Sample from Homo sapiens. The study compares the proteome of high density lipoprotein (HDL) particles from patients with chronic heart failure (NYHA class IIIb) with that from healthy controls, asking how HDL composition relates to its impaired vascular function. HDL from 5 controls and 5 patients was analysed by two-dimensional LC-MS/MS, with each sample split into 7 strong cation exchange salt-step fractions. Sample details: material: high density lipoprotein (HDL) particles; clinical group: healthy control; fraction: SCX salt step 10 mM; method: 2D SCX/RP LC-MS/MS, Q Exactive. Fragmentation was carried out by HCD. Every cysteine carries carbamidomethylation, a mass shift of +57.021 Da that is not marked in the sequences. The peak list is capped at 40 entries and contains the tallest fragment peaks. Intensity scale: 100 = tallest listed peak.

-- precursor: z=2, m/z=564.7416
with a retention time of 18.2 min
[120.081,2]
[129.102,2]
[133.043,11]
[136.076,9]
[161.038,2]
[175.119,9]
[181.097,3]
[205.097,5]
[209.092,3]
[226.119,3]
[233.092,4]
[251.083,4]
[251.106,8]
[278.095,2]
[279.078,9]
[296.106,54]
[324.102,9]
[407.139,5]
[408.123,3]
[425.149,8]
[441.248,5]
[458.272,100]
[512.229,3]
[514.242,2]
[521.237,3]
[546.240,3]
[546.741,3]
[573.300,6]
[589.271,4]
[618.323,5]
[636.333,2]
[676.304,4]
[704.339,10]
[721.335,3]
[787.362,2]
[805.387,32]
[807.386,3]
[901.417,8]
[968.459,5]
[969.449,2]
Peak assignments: 133.043 a1+ | 136.076 immonium Y | 175.119 y1+ | 296.106 a2+ | 324.102 b2+ | 407.139 b3-H2O+ | 425.149 b3+ | 441.248 y4-NH3+ | 458.272 y4+ | 573.300 y5+ | 704.339 y6+ | 805.387 y7+ | 968.459 y8+
Leading candidate: CYTMDPSVR (very high, 99%)
Calculated monoisotopic mass: 1127.4740 Da
Mass error: -4.7 ppm
Intensity explained: 73%
Backbone bonds with an ion: 6 of 8
Measured neutral mass: 1127.469 Da
Order not shown by the fragments: P6-V8